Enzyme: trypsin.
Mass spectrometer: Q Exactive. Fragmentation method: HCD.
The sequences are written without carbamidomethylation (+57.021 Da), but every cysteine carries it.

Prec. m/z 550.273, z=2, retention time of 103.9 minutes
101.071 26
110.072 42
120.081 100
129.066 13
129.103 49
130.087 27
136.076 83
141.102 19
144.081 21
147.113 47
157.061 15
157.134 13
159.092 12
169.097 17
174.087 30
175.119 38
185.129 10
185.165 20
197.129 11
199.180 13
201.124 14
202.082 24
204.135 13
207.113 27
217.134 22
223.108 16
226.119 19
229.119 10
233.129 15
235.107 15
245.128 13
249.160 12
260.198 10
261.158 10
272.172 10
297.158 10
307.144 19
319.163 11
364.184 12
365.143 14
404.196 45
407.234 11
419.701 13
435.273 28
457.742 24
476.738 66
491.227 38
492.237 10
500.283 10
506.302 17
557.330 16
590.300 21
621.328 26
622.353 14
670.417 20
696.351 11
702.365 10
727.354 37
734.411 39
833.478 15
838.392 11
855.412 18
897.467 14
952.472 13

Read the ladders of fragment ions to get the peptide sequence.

For the precursor at m/z 550.273 in charge state 2+, the neutral mass is 1098.531 Da.

y ladder from the C-terminus, baseline water + proton = 19.018:
y1 147.113: +128.095 = K
y2 307.144: +160.031 = C(+57.02)
y3 404.196: +97.052 = P
y4 491.227: +87.031 = S
y5 590.300: +99.073 = V
y6 727.354: +137.054 = H
y7 855.412: +128.058 = Q
y8 952.472: +97.060 = P
Intact peptide (MH+) less the final y ion: 147.07 = F

b ions: N-terminus first, starting mass one proton (1.007):
b2 245.128: +244.121 = a mass that would fit F + P, or L/I + M
b 696.351: +451.223 = an open gap
The whole peptide (MH+ - H2O) lies 385.18 above the last b ion, matching an open gap

Peptide: FPQHVSPCK | calculated mass: 1098.528 Da.

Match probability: 99%
Identified fragments:
120.081: immonium F
476.738: y8(2+)
129.103: y1-18
147.113: y1
404.196: y3
110.072: immonium H
491.227: y4
727.354: y6
130.087: y1-17
101.071: immonium Q
217.134: a2
590.300: y5
307.144: y2
855.412: y7
952.472: y8
245.128: b2
419.701: y7-17(2+)
364.184: y6(2+)
838.392: y7-17
696.351: b6
492.237: b4-18